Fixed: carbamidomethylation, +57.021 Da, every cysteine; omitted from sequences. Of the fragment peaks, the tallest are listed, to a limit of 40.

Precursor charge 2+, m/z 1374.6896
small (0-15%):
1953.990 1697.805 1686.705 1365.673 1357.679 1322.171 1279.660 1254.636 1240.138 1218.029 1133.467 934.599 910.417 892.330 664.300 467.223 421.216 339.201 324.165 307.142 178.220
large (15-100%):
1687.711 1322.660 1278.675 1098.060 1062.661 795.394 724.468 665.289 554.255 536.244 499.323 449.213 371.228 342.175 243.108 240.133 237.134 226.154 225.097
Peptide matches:
- KIEKPKPIQPQSGYEDDIQPDVHS (90%)
Modified residues: none | Precursor error: -4.4 ppm | Explained intensity: 73% | Species: Flavobacterium johnsoniae | Precursor neutral mass: 2747.365 Da | Residues whose order the peaks leave open: K1-E3, P5-K6, P7-I8, P10-D16, I18-Q19, P20-D21
Annotation:
243.108	y2
342.175	y3
554.255	y5
795.394	y7
910.417	y8
1686.705	y15
371.228	b3
499.323	b4
724.468	b6
934.599	b8
1062.661	b9
1953.990	b17
1098.060	b19^2
1322.171	b23^2
225.097	y2-H2O
324.165	y3-H2O
536.244	y5-H2O
664.300	y6-H2O
665.289	y6-NH3
1365.673	parent-H2O^2
226.154	internal-KP
237.134	internal-VH
339.201	internal-PIQ
449.213	internal-PDVH
1687.711	y15 13C

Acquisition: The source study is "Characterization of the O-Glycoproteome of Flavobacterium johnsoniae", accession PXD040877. Material from Flavobacterium johnsoniae UW101 was analysed. Recorded for this sample: strain: UW101; material: soluble fraction; extract: SDS-PAGE gel bands, trypsin digest. Cleaved with trypsin. Data acquired on Orbitrap Fusion Lumos.